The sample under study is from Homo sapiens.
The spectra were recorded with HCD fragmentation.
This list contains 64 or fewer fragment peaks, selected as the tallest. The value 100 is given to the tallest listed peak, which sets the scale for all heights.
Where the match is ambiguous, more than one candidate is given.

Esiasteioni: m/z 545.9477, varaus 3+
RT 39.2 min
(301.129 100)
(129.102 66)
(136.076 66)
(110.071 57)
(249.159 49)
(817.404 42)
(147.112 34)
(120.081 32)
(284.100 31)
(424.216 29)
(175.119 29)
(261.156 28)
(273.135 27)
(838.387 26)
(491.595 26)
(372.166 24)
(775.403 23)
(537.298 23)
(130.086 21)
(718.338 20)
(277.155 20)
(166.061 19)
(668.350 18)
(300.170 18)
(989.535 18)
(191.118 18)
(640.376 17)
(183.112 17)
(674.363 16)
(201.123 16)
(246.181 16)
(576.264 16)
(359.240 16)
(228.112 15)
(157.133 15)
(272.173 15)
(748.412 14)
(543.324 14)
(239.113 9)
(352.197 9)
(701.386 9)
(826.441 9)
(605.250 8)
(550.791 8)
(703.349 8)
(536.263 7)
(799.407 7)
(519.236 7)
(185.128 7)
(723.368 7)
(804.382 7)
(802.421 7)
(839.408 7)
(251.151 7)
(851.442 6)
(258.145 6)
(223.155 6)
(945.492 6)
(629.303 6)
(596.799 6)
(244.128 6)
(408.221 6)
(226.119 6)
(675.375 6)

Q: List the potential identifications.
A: YHAFQTLTHIYNK (confidence 99%)

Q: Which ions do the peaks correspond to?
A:
imm(H): 110.071
imm(F): 120.081
y1-H2O: 129.102
y1-NH3: 130.086
imm(Y): 136.076
y1: 147.112
int(HI-CO): 223.155
int(TH): 239.113
y2-NH3: 244.128
int(IY-CO): 249.159
int(HI): 251.151
y2: 261.156
a2: 273.135
int(IY): 277.155
b2: 301.129
int(LTH): 352.197
b3: 372.166
y3: 424.216
y12³⁺: 491.595
b4: 519.236
y4: 537.298
y9-NH3²⁺: 550.791
y11²⁺: 668.350
y5: 674.363
y6: 775.403
y8: 989.535